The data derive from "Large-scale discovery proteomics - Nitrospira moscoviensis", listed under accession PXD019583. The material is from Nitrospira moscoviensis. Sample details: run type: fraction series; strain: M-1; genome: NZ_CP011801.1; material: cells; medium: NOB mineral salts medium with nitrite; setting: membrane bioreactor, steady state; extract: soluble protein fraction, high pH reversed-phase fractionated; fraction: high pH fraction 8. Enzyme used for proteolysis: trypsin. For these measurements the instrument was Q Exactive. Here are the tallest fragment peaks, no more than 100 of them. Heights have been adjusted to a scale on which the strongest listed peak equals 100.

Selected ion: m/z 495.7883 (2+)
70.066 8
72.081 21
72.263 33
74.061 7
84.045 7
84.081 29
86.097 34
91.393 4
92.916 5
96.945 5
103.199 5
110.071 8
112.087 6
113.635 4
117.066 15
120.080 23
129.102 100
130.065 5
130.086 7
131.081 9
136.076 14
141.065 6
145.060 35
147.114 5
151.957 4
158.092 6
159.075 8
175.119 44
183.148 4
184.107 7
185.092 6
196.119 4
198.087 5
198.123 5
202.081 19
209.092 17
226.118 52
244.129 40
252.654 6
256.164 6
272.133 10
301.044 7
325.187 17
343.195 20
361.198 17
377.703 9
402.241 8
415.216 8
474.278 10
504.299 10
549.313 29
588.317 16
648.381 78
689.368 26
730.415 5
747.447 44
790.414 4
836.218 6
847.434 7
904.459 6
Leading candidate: DKVVFINR, probability 99%
Mods: none; Chemical formula: C45H75N13O12; Bond coverage: 5 of 7; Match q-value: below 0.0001; Measured neutral mass: 989.562 Da
Explained peaks: 72.08 V immonium; 84.08 K-NH3 immonium; 86.10 L/I immonium; 112.09 R-NH3 immonium; 120.08 F immonium; 158.09 y1-NH3; 175.12 y1; 226.12 b2-H2O; 244.13 b2; 272.13 y2-NH3; 325.19 b3-H2O; 343.20 b3; 402.24 y3; 549.31 y4; 648.38 y5; 747.45 y6